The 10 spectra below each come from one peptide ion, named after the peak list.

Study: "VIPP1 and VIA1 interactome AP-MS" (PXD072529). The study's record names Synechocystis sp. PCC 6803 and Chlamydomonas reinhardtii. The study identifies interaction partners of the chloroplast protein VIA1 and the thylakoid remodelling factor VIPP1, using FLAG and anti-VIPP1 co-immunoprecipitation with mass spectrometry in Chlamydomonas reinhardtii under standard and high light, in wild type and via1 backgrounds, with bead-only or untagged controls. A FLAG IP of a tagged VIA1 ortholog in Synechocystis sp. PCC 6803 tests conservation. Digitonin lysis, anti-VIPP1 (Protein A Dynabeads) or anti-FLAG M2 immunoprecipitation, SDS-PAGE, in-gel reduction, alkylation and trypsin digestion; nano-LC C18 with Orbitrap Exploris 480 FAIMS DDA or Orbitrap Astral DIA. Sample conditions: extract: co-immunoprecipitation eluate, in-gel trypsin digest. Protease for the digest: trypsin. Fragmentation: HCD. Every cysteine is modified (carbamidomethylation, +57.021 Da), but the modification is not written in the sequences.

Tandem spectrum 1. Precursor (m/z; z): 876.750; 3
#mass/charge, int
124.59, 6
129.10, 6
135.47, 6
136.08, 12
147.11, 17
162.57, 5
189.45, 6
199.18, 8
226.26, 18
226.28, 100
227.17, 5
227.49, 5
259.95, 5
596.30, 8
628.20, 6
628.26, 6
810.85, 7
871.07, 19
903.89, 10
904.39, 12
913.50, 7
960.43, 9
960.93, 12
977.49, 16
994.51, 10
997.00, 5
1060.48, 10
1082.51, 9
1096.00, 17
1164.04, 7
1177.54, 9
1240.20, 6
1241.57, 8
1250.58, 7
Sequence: TSEYRDREEQYYWILSAYQK 90%
Intensity explained: 39%; Protein's organism: Chlamydomonas reinhardtii
Explained peaks: 129.10 y1-H2O, 136.08 imm. Y, 147.11 y1, 596.30 y5, 810.85 b12²⁺, 871.07 precursor-NH3³⁺, 903.89 b13²⁺, 904.39 b13²⁺ iso1, 960.43 b14²⁺, 960.93 b14²⁺ iso1, 1060.48 b16²⁺, 1096.00 b17²⁺, 1177.54 b18²⁺, 1241.57 b19²⁺

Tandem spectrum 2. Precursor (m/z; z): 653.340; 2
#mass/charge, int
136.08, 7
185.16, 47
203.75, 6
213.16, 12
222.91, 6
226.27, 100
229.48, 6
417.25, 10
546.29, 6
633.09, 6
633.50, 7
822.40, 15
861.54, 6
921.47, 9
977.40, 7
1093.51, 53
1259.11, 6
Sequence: LVGDVEFEGAAAK 90%
Intensity explained: 49%; Protein's organism: Chlamydomonas reinhardtii
Explained peaks: 185.16 a2, 213.16 b2, 417.25 y5, 546.29 y6, 822.40 y8, 921.47 y9, 1093.51 y11

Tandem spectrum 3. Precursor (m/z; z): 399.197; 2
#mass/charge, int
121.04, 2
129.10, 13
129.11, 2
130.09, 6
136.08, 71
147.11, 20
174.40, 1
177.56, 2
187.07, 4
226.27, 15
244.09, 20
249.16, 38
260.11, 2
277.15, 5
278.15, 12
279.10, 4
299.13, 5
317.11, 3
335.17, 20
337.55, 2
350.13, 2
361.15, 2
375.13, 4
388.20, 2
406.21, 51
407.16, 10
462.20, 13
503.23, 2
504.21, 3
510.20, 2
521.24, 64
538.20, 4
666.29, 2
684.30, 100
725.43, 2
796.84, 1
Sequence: IYDAGMK 99%
Intensity explained: 89%; Protein's organism: Chlamydomonas reinhardtii
Explained peaks: 129.10 y1-H2O, 130.09 y1-NH3, 136.08 imm. Y, 147.11 y1, 187.07 internal DA, 244.09 internal DAG, 249.16 a2, 260.11 internal AGM, 277.15 b2, 278.15 y2, 279.10 internal YD, 335.17 y3, 350.13 internal YDA, 375.13 internal DAGM, 388.20 y4-H2O, 406.21 y4, 407.16 internal YDAG, 503.23 y5-H2O, 504.21 y5-NH3, 521.24 y5, 666.29 y6-H2O, 684.30 y6

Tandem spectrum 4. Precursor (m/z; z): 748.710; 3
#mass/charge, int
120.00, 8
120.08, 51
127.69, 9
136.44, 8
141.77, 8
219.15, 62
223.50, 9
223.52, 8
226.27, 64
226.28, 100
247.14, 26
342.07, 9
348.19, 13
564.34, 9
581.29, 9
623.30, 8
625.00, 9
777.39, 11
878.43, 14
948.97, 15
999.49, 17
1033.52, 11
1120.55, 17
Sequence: FVTPDNTHLVSPEAIDFVDK 90%
Intensity explained: 47%; Protein's organism: Chlamydomonas reinhardtii
Explained peaks: 120.08 imm. F, 219.15 a2, 247.14 b2, 348.19 b3, 623.30 y5, 777.39 y14-NH3²⁺, 948.97 y17²⁺, 999.49 y18²⁺, 1033.52 y9, 1120.55 y10

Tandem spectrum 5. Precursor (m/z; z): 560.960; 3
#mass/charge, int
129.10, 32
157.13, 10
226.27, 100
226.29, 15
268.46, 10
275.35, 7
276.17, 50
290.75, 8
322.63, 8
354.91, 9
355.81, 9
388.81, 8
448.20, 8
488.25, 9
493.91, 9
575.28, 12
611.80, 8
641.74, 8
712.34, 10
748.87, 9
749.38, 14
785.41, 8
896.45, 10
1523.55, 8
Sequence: ALKEQTNLAHSPDTR 90%
Intensity explained: 37%; Protein's organism: Chlamydomonas reinhardtii
Explained peaks: 157.13 a2, 276.17 y2, 488.25 y4, 575.28 y5, 611.80 y11-NH3²⁺, 712.34 y6, 748.87 y13²⁺, 749.38 y13²⁺ iso1, 785.41 b7, 896.45 y8

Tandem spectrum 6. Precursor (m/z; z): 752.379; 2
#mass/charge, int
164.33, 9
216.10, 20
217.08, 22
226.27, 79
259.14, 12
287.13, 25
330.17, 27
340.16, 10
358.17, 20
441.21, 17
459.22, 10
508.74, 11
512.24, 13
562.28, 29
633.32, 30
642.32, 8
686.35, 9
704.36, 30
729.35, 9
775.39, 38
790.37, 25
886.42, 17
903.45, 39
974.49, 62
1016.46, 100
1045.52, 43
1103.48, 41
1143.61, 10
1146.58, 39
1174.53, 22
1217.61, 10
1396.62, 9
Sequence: ASGAATAAQAAAGSAAEK 90%
Intensity explained: 60%; Protein's organism: Chlamydomonas reinhardtii
Explained peaks: 216.10 b3, 259.14 a4, 287.13 b4, 330.17 y3-NH3, 340.16 b5-H2O, 358.17 b5, 441.21 b6-H2O, 459.22 b6, 512.24 b7-H2O, 562.28 y6, 633.32 y7, 686.35 y8-H2O, 704.36 y8, 729.35 b9, 775.39 y9, 886.42 y10-NH3, 903.45 y10, 974.49 y11, 1045.52 y12, 1146.58 y13, 1217.61 y14

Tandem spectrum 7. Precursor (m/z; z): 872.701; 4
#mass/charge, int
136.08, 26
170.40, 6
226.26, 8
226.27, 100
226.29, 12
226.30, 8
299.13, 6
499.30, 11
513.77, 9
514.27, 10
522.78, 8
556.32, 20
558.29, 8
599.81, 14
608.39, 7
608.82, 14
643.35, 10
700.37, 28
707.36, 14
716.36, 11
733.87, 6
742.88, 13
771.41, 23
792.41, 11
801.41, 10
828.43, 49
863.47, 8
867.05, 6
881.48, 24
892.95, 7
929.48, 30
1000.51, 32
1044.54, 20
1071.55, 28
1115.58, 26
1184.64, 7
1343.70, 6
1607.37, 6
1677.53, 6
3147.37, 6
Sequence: RPAVLADGTYATQSAVAEVSSASALAATGAGSGPNLR 90%
Intensity explained: 73%; Protein's organism: Chlamydomonas reinhardtii
Explained peaks: 136.08 imm. Y, 299.13 internal GSGP, 499.30 y4, 513.77 b10-H2O²⁺, 514.27 b10-H2O²⁺ iso1, 522.78 b10²⁺, 556.32 y5, 558.29 b11²⁺, 599.81 b12-H2O²⁺, 608.39 b6, 608.82 b12²⁺, 643.35 y6, 700.37 y7, 707.36 b14-H2O²⁺, 716.36 b14²⁺, 742.88 b15-H2O²⁺, 771.41 y8, 792.41 b16-H2O²⁺, 801.41 b16²⁺, 828.43 y9, 863.47 b9-H2O, 881.48 b9, 929.48 y10, 1000.51 y11, 1044.54 b10, 1071.55 y12, 1115.58 b11, 1184.64 y13

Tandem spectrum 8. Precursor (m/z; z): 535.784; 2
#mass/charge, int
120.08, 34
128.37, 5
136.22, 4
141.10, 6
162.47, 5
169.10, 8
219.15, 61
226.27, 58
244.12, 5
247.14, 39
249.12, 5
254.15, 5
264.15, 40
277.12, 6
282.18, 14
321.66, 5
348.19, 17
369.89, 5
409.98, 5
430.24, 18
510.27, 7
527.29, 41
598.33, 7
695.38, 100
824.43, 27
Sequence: VFEPAPPGTR 99%
Intensity explained: 79%; Protein's organism: Chlamydomonas reinhardtii
Explained peaks: 120.08 imm. F, 141.10 internal PA-CO, 169.10 internal PA, 219.15 a2, 247.14 b2, 249.12 internal FE-CO, 264.15 y5²⁺, 277.12 internal FE, 348.19 y7²⁺, 430.24 y4, 510.27 y5-NH3, 527.29 y5, 598.33 y6, 695.38 y7, 824.43 y8

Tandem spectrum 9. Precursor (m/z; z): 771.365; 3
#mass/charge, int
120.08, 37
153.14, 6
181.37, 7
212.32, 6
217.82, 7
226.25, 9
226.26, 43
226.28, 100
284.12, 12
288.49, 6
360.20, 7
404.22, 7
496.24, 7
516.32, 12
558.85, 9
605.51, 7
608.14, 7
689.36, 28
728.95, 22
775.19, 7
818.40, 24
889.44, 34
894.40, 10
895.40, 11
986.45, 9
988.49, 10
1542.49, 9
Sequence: ELFENNFPADFVAEGLDQTR 90%
Intensity explained: 36%; Protein's organism: Chlamydomonas reinhardtii
Explained peaks: 120.08 imm. F, 284.12 internal PAD, 404.22 y3, 689.36 y6, 818.40 y7, 889.44 y8, 894.40 b7, 895.40 b7 iso1

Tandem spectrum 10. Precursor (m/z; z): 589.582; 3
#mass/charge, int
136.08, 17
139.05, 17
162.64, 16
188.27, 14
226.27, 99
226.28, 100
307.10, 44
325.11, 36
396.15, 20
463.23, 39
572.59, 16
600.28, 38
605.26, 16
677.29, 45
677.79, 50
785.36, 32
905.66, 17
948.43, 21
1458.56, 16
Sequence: (-17.03)-QGSSAGSSSSYGQHGSGSR 90%
Intensity explained: 48%; Protein's organism: Homo sapiens
Explained peaks: 136.08 imm. Y, 325.11 b4-H2O, 396.15 b5-H2O, 463.23 y5, 600.28 y6, 605.26 y12²⁺, 677.29 y14²⁺, 677.79 y14²⁺ iso1, 785.36 y8, 948.43 y9